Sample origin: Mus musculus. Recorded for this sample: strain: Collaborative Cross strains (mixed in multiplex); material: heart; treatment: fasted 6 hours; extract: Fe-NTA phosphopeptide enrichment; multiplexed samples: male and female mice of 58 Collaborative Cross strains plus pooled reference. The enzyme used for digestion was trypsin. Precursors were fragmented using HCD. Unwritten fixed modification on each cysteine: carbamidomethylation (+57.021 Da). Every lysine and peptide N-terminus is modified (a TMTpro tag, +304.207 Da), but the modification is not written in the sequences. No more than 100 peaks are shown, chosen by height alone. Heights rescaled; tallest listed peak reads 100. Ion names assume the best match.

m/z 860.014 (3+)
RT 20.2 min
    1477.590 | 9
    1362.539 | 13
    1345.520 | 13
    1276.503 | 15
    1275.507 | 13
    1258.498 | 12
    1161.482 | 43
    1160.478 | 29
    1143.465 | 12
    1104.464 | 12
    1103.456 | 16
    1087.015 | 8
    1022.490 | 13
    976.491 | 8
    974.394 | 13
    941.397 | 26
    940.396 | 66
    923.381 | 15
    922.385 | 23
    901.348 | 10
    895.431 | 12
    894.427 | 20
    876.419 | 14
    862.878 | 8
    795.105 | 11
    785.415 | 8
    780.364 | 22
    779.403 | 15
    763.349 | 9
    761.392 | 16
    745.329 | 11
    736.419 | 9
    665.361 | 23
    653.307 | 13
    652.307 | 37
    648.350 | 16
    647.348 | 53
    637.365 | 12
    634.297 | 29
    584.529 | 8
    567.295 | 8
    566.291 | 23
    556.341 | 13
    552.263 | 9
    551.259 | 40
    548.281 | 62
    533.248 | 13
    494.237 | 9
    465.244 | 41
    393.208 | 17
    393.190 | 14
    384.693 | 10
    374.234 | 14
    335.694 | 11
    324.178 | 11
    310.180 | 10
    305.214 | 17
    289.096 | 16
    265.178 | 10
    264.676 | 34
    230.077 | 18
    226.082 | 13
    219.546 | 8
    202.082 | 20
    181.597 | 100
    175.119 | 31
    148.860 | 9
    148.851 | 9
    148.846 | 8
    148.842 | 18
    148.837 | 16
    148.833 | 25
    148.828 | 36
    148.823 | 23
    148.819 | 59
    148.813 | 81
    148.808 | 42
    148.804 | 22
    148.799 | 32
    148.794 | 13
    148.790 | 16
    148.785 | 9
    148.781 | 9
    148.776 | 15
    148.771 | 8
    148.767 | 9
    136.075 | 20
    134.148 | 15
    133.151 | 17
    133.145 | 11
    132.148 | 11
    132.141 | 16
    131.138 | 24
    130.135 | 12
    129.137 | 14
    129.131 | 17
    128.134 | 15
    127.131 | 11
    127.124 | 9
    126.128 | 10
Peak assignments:
126.128 → tag reporter
127.124 → tag reporter
127.131 → tag reporter
128.134 → tag reporter
129.131 → tag reporter
129.137 → tag reporter
130.135 → tag reporter
131.138 → tag reporter
132.141 → tag reporter
132.148 → tag reporter
133.145 → tag reporter
133.151 → tag reporter
134.148 → tag reporter
136.075 → imm(Y)
175.119 → y1
305.214 → tag ion
393.190 → y3
465.244 → b1
494.237 → y4
533.248 → y5-H2O
548.281 → b2-H2O
551.259 → y5
552.263 → y5 13C
566.291 → b2
567.295 → b2 13C
634.297 → y6-H2O
637.365 → a3
647.348 → b3-H2O
648.350 → b3-H2O 13C
652.307 → y6
653.307 → y6 13C
665.361 → b3
761.392 → b4-H2O
779.403 → b4
780.364 → y7
876.419 → b5-H2O
894.427 → b5
895.431 → b5 13C
922.385 → y8-H2O
923.381 → y8-H2O 13C
940.396 → y8
941.397 → y8 13C
1022.490 → b6
1103.456 → y9
1104.464 → y9 13C
1160.478 → y10
1275.507 → y11
1276.503 → y11 13C
First choice: CTVNDQNS[+79.9663]DGYCQTGTMSR
Reliability: uncertain, 60%
Other candidates: CT[+79.9663]VNDQNSDGYCQTGTMSR [uncertain, 40%]
The peaks do not settle the modification site.
Source protein: Desmoplakin (Dsp, E9Q557); Protein positions: 58-76; Neutral mass: 2577.020 Da